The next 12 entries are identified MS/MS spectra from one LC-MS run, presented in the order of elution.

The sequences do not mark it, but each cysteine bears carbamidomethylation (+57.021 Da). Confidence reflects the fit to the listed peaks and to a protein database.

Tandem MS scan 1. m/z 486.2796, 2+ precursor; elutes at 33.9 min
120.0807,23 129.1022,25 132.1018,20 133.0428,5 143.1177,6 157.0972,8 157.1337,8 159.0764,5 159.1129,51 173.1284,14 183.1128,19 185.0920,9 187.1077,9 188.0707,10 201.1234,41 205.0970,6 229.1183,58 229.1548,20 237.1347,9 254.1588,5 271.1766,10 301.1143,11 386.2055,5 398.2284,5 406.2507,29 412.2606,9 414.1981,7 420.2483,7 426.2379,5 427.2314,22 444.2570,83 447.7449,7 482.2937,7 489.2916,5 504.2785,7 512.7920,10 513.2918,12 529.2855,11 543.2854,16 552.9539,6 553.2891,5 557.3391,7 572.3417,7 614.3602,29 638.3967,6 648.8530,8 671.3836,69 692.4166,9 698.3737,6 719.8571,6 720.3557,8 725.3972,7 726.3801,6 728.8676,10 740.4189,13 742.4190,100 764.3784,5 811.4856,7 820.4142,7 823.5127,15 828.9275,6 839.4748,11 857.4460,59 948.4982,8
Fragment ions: 132.1018 is y1, 229.1548 is y2, 572.3417 is b6, 725.3972 is b8-H2O, 726.3801 is b8-NH3, 742.4190 is y8
Putative peptide: KTVSGVNGPL
Conf.: fairly high
Also possible: none found
Explained intensity: 15%
Protein: V-type proton ATPase subunit B, brain isoform (ATP6V1B2, P21281)
Position in protein: 48-57
Measured neutral mass: 970.545 Da
Likely also present: FGKRPPGVL/2 at m/z 485.80, with 205.0970 is b2, 482.2937 is y5, 489.2916 is b4, 638.3967 is y6, 740.4189 is b7, 823.5127 is y8

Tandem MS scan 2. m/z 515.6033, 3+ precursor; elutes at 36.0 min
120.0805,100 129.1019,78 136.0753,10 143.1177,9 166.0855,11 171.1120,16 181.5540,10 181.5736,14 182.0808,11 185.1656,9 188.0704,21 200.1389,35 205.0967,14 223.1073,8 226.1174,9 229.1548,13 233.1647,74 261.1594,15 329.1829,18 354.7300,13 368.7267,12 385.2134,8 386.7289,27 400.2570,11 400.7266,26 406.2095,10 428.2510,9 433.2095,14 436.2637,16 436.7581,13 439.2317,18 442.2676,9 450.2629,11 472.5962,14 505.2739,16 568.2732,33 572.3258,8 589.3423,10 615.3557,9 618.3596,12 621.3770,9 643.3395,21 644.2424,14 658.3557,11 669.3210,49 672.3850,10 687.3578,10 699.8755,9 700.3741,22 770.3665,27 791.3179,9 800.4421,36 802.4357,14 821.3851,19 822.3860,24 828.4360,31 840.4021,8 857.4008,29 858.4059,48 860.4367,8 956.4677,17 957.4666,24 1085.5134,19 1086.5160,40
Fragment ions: 120.0805 is Imm-F, 136.0753 is Imm-Y, 182.0808 is y1, 233.1647 is a2, 261.1594 is b2, 329.1829 is internal AKE, 428.2510 is internal AKEV, 439.2317 is y3, 442.2676 is internal IAKE, 568.2732 is y4, 589.3423 is b5, 669.3210 is y5, 770.3665 is y6, 857.4008 is y7, 956.4677 is y8, 1085.5134 is y9
Putative peptide: FIAKEVSTTERTY
Conf.: high
Also possible: none found
Explained intensity: 35%
Protein: FERM, ARHGEF and pleckstrin domain-containing protein 1 (FARP1, Q9Y4F1)
Position in protein: 543-555
Measured neutral mass: 1543.788 Da

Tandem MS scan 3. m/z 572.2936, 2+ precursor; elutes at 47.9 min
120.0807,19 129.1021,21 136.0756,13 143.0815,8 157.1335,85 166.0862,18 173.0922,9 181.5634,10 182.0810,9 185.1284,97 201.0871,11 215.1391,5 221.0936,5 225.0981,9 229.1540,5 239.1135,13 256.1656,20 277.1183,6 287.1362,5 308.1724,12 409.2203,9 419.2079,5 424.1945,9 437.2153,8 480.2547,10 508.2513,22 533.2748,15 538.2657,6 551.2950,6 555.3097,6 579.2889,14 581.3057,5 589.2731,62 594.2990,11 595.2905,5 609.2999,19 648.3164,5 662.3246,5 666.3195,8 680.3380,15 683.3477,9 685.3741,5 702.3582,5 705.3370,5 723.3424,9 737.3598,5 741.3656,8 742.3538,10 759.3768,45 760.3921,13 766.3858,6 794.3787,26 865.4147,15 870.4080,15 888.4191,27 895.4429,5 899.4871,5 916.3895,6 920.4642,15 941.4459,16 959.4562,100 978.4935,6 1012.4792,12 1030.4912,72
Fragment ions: 120.0807 is Imm-F, 143.0815 is internal AA, 157.1335 is a2, 166.0862 is y1, 173.0922 is internal AE-CO, 185.1284 is b2, 201.0871 is internal AE, 239.1135 is internal HT, 256.1656 is b3, 277.1183 is y2-NH3, 287.1362 is internal TGQ, 308.1724 is internal GIH, 409.2203 is internal GIHT, 424.1945 is internal HTGQ, 437.2153 is internal EGIH, 555.3097 is b6, 589.2731 is y5, 702.3582 is y6, 741.3656 is y7-H2O, 742.3538 is y7-NH3, 759.3768 is y7, 870.4080 is y8-H2O, 888.4191 is y8, 941.4459 is y9-H2O, 959.4562 is y9, 978.4935 is b10, 1012.4792 is y10-H2O, 1030.4912 is y10
Putative peptide: IAAEGIHTGQF
Conf.: high
Also possible: none found
Explained intensity: 67%
Protein: Large ribosomal subunit protein uL2 (RPL8, P62917)
Position in protein: 77-87
Measured neutral mass: 1142.573 Da

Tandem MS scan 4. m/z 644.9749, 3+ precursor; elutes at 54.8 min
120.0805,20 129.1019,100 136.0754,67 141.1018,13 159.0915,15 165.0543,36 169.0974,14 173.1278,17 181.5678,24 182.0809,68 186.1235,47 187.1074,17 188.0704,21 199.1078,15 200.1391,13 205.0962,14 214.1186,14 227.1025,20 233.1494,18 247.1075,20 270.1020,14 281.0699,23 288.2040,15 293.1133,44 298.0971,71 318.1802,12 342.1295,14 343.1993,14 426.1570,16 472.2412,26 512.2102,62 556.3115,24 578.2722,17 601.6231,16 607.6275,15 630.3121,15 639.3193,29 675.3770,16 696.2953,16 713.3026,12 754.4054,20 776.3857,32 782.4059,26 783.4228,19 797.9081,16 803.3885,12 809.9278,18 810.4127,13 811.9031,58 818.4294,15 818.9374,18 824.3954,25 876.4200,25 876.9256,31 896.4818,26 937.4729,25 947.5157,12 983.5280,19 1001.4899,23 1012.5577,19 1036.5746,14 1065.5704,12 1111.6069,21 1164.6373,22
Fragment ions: 136.0754 is Imm-Y, 159.0915 is Imm-W, 182.0809 is y1, 293.1133 is y2-H2O, 512.2102 is b4, 696.2953 is b6, 776.3857 is b14++, 803.3885 is b15-NH3++, 811.9031 is b15++, 824.3954 is b7, 876.4200 is b16++, 876.9256 is b16++ 13C, 937.4729 is b8, 1065.5704 is b9
Putative peptide: [Gln->pyro-Glu]-QERDPSKIKWGDAGAEY
Conf.: high
Also possible: none found
Explained intensity: 31%
Protein: Glyceraldehyde-3-phosphate dehydrogenase (GAPDH, P04406)
Position in protein: 78-94
Measured neutral mass: 1931.903 Da

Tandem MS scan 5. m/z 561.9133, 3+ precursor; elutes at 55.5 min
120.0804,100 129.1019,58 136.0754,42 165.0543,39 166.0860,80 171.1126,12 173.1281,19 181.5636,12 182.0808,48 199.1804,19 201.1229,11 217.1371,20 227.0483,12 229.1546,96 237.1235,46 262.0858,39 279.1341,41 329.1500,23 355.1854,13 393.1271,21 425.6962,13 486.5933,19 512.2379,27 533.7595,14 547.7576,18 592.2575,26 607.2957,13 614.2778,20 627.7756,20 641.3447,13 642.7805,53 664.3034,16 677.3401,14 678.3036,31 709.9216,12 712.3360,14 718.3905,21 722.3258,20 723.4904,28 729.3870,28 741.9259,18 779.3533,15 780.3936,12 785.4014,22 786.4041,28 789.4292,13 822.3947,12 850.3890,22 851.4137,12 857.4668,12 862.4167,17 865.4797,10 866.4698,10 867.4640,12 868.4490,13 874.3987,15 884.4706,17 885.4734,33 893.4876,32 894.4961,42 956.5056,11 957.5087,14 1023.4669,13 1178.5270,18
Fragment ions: 120.0804 is Imm-F, 136.0754 is Imm-Y, 182.0808 is y1, 262.0858 is b2, 329.1500 is y2, 393.1271 is b3, 547.7576 is b9-H2O++, 607.2957 is internal PRDTH, 614.2778 is b10++, 642.7805 is b11++, 678.3036 is b12++, 722.3258 is internal PRDTHD, 874.3987 is b7, 1178.5270 is y10
Putative peptide: TCMIPRDTHDGAFY
Conf.: high
Also possible: none found
Explained intensity: 29%
Protein: Serine/threonine-protein kinase mTOR (MTOR, P42345)
Position in protein: 1533-1546
Measured neutral mass: 1682.718 Da

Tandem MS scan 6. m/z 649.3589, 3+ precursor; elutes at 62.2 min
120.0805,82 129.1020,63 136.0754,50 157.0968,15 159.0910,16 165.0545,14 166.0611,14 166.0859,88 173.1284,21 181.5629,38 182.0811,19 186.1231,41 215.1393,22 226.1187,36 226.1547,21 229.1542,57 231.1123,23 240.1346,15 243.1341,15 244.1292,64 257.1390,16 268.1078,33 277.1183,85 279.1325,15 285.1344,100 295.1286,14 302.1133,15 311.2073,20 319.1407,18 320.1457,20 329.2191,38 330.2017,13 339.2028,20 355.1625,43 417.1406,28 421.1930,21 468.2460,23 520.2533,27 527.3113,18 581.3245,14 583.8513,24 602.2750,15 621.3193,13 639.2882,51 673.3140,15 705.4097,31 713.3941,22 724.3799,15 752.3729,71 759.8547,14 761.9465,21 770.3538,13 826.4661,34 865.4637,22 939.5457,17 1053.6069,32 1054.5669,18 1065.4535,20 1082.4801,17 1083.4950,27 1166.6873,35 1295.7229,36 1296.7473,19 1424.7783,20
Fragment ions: 120.0805 is Imm-F, 129.1020 is a2, 157.0968 is b2, 166.0859 is y1, 226.1187 is b3-H2O, 244.1292 is b3, 277.1183 is y2-H2O, 295.1286 is y2, 339.2028 is b4-H2O, 705.4097 is b13++, 761.9465 is b14++, 826.4661 is b15++
Putative peptide: VGSIPKNKTKENILEEF
Conf.: fairly high
Also possible: none found
Explained intensity: 29%
Protein: Heterogeneous nuclear ribonucleoprotein R (HNRNPR, O43390)
Position in protein: 250-266
Measured neutral mass: 1945.055 Da

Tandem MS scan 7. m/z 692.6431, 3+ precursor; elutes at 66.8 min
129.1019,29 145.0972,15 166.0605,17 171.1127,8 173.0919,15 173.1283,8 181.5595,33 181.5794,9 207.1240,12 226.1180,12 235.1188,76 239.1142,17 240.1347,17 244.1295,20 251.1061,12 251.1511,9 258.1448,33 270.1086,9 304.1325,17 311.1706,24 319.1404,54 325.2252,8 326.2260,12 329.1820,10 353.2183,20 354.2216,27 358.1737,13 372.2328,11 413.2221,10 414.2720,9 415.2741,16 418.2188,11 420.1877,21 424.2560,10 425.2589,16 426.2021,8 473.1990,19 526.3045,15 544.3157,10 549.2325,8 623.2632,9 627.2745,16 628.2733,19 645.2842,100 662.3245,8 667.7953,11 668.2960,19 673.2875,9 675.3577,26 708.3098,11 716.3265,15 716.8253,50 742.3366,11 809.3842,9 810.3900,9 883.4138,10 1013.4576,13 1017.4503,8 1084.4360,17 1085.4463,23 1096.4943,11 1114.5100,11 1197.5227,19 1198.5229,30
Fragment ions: 145.0972 is a2, 173.0919 is b2, 270.1086 is b3-H2O, 319.1404 is y2, 358.1737 is internal DKN, 420.1877 is y3, 473.1990 is internal DKND, 549.2325 is y4, 623.2632 is internal PHLCD, 627.2745 is b6-H2O, 645.2842 is b6, 667.7953 is y10++, 716.3265 is y11++, 742.3366 is b7, 809.3842 is y6, 810.3900 is y6 13C, 1084.4360 is y8, 1085.4463 is y8 13C, 1197.5227 is y9
Putative peptide: ATDKNDPHLCDFIETHY
Conf.: high
Also possible: none found
Explained intensity: 34%
Protein: Ferritin heavy chain (FTH1, P02794)
Position in protein: 122-138
Measured neutral mass: 2074.907 Da

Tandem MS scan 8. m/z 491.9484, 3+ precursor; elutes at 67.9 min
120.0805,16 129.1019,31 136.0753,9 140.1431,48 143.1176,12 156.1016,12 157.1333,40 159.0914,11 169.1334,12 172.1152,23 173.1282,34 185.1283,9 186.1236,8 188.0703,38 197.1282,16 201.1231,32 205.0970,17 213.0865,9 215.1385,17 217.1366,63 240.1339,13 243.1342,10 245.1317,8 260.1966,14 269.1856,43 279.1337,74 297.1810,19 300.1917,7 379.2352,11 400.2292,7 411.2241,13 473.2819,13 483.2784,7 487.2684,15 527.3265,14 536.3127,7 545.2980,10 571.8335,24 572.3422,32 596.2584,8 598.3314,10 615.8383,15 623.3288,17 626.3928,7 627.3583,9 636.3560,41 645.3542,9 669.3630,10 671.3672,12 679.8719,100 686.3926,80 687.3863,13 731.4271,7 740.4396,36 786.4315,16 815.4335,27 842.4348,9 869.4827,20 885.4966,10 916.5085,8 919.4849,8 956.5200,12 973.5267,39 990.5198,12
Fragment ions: 157.1333 is a2, 159.0914 is Imm-W, 185.1283 is b2, 205.0970 is y1, 545.2980 is y9++, 636.3560 is y11-H2O++, 645.3542 is y11++, 919.4849 is y7, 990.5198 is y8
Putative peptide: AISLVATEKEKVW
Conf.: fairly high
Also possible: none found
Explained intensity: 12%
Protein: ATP-dependent RNA helicase DDX1 (DDX1, Q92499)
Position in protein: 615-627
Measured neutral mass: 1472.823 Da

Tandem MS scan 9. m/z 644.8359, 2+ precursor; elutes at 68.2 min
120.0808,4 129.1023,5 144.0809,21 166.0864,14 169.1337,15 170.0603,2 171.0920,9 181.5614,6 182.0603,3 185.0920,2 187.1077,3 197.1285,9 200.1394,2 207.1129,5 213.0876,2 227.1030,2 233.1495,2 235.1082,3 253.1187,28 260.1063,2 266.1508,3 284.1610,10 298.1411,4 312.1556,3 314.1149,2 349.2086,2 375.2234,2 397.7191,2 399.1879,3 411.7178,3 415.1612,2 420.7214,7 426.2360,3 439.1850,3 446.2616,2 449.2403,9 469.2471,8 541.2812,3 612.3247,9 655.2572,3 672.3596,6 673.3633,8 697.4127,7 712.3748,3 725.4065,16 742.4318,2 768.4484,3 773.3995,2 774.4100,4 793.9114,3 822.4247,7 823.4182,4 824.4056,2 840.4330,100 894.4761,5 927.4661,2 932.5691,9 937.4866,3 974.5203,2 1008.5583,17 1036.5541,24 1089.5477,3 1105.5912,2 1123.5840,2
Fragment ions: 120.0808 is Imm-F, 166.0864 is y1, 169.1337 is internal PV-CO, 185.0920 is internal DP-CO, 187.1077 is internal VS, 197.1285 is internal PV, 213.0876 is internal DP, 235.1082 is y2-H2O, 253.1187 is y2, 266.1508 is internal PVS-H2O, 284.1610 is internal PVS, 312.1556 is internal DPV, 399.1879 is internal DPVS, 411.7178 is b10-H2O++, 420.7214 is b10++, 449.2403 is y4, 469.2471 is b11++, 541.2812 is b7, 612.3247 is b8, 697.4127 is a9, 725.4065 is b9, 822.4247 is b10-H2O, 840.4330 is b10, 937.4866 is b11, 1008.5583 is a12, 1036.5541 is b12, 1123.5840 is b13
Putative peptide: GAGRAGAALDPVSF
Conf.: high
Also possible: none found
Explained intensity: 68%
Protein: Synaptogyrin-3 (SYNGR3, O43761)
Position in protein: 7-20
Measured neutral mass: 1287.657 Da

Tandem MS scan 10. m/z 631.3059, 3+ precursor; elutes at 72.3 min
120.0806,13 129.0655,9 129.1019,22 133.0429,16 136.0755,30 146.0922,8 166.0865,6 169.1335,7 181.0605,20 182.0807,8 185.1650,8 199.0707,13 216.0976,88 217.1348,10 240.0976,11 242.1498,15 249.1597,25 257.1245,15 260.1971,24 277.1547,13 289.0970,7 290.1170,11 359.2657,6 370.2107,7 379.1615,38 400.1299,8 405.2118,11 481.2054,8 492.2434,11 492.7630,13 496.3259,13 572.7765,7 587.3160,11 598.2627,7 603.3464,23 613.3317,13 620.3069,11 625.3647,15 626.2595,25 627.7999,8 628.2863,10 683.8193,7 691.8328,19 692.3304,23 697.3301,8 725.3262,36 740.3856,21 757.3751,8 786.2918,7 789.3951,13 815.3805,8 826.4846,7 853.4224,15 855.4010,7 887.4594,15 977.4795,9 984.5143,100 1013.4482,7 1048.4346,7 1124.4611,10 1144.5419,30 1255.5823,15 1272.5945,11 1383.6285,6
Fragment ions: 120.0806 is Imm-F, 133.0429 is Imm-C(cam), 136.0755 is Imm-Y, 199.0707 is b2-NH3, 216.0976 is b2, 242.1498 is internal LQ, 249.1597 is internal YL-CO, 257.1245 is internal QQ, 260.1971 is y2, 277.1547 is internal YL, 289.0970 is internal QC, 359.2657 is y3, 370.2107 is internal LQQ, 379.1615 is b3, 405.2118 is internal QYL, 481.2054 is internal DEHV, 492.2434 is b4, 492.7630 is y8++, 496.3259 is y4, 572.7765 is y9++, 620.3069 is b5, 625.3647 is y5, 626.2595 is internal PFDEH, 627.7999 is y10-H2O++, 628.2863 is y10-NH3++, 691.8328 is y11-H2O++, 692.3304 is y11-NH3++, 725.3262 is internal PFDEHV, 740.3856 is y6, 757.3751 is y12++, 887.4594 is y7, 984.5143 is y8, 1144.5419 is y9, 1255.5823 is y10-NH3, 1272.5945 is y10, 1383.6285 is y11-NH3
Putative peptide: SQYLQQCPFDEHVKL
Conf.: high
Also possible: none found
Explained intensity: 72%
Protein: Albumin (ALB, P02769)
Position in protein: 52-66
Measured neutral mass: 1890.896 Da

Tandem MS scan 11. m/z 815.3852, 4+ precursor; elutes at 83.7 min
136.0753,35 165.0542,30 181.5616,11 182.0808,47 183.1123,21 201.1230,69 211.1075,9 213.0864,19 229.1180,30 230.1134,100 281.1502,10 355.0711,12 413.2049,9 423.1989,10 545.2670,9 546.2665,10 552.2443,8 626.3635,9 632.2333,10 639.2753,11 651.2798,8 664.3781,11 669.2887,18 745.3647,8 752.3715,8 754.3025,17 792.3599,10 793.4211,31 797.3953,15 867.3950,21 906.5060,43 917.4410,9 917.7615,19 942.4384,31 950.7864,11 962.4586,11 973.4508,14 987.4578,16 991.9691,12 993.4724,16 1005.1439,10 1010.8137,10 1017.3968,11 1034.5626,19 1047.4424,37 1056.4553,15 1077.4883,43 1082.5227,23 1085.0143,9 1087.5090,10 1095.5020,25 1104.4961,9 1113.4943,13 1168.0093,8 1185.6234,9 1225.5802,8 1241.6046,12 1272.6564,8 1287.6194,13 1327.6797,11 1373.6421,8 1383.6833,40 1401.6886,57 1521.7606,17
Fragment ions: 136.0753 is Imm-Y, 182.0808 is y1, 201.1230 is a2, 211.1075 is b2-H2O, 213.0864 is internal DP, 229.1180 is b2, 281.1502 is y2, 423.1989 is internal HGID, 664.3781 is y5, 752.3715 is y13-H2O++, 792.3599 is b7-H2O, 793.4211 is y6, 867.3950 is b8, 906.5060 is y7, 917.7615 is b25+++, 962.4586 is b9-H2O, 993.4724 is b27+++, 1010.8137 is y27+++, 1034.5626 is y8, 1047.4424 is b20-H2O++, 1056.4553 is b20++, 1077.4883 is b10-H2O, 1082.5227 is y19++, 1095.5020 is b10, 1168.0093 is b22-H2O++, 1521.7606 is y13
Putative peptide: EVISDEHGIDPTGSYHGDSDLQLERINVY
Conf.: fairly high
Also possible: none found
Explained intensity: 49%
Measured neutral mass: 3257.512 Da

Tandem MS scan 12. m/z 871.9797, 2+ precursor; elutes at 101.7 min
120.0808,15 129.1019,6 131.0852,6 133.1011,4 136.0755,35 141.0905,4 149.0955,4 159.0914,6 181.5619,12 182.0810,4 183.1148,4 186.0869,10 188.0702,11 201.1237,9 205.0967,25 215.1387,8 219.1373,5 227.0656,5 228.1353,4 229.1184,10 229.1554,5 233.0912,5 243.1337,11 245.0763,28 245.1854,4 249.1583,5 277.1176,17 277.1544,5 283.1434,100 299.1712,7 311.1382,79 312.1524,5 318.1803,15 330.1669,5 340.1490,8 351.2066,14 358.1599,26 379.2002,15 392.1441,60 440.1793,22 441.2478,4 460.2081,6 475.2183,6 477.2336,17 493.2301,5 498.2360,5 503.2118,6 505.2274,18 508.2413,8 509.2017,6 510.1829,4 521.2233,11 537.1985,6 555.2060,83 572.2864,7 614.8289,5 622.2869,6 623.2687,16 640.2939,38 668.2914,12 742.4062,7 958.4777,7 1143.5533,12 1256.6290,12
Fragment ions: 186.0869 is b2, 245.1854 is y2, 299.1712 is b3, 572.2864 is b11++, 742.4062 is b7, 958.4777 is b9, 1143.5533 is b11, 1256.6290 is b12
Putative peptide: GQLSEKVSEQGLIEIL
Conf.: fairly high
Also possible: none found
Explained intensity: 7%
Protein: Programmed cell death protein 5 (PDCD5, O14737)
Position in protein: 81-96
Measured neutral mass: 1741.945 Da

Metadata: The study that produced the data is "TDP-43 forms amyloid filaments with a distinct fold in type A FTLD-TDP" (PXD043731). Sample: Homo sapiens. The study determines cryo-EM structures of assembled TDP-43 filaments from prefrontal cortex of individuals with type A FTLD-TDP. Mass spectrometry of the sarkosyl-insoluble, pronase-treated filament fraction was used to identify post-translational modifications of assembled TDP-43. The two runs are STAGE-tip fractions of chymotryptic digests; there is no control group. Cleaved with chymotrypsin. Acquisition: HCD on Orbitrap Eclipse.